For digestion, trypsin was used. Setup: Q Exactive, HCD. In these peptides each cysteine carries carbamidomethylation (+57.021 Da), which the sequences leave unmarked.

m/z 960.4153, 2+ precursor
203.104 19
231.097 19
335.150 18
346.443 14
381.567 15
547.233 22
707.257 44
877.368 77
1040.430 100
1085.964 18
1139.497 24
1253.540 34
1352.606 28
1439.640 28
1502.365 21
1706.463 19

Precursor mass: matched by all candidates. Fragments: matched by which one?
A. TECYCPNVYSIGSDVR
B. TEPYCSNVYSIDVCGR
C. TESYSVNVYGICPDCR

TESYSVNVYGICPDCR, candidate C. Totals of matched b and y ions: 1 for A, 1 for B and 10 for C.

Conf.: 0.99
Fragment ions: 335.150 -> y2, 547.233 -> y4, 707.257 -> y5, 877.368 -> y7, 1040.430 -> y8, 1139.497 -> y9, 1253.540 -> y10, 1352.606 -> y11, 1439.640 -> y12, 231.097 -> b2, 203.104 -> a2